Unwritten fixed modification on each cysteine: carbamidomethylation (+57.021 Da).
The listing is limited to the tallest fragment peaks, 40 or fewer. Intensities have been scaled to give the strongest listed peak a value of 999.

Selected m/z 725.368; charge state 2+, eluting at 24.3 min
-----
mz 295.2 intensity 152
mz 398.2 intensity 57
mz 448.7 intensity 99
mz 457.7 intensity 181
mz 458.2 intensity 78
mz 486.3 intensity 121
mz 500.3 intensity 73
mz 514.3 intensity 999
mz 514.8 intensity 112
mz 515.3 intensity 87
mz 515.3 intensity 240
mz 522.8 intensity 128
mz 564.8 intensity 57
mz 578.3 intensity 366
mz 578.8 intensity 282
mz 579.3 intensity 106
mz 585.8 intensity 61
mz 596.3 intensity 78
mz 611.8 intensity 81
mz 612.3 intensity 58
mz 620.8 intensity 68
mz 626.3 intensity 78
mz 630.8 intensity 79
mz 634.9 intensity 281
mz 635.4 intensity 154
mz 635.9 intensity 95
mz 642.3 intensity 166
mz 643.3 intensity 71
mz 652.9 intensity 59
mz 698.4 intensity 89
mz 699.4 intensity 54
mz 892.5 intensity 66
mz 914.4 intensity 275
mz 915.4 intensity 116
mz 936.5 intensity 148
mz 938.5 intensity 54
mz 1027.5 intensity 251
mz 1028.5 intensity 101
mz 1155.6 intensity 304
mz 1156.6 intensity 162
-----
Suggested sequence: SRGNVPSSELQIY 99%
Mods: none | Calculated mass: 1448.7260 Da | Cleavages seen: 6 of 12 | Stretches of unproven order: S1-V5, P6-S7, S8-E9
Peak assignments: y2 (295.2) | b4-NH3 (398.2) | b9(2+) (457.7) | a5 (486.3) | b5 (514.3) | b11(2+) (578.3) | b12(2+) (634.9) | b7 (698.4) | b9 (914.4) | b9 iso1 (915.4) | y8 (936.5) | b10 (1027.5) | b10 iso1 (1028.5) | b11 (1155.6) | b11 iso1 (1156.6)

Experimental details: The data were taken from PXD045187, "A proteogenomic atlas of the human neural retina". Source organism: Homo sapiens. Retina homogenised, reduced/alkylated, in-solution digestion with trypsin, chymotrypsin or LysC+AspN; Evosep One C18 (30 samples/day), timsTOF Pro 2, positive mode dda-PASEF. Recorded for this sample: material: neural retina; clinical group: healthy (no visual impairment). Proteins were digested with chymotrypsin. MS/MS acquired on timsTOF Pro 2. Fragments were measured at unit resolution, so match them within 0.5 m/z.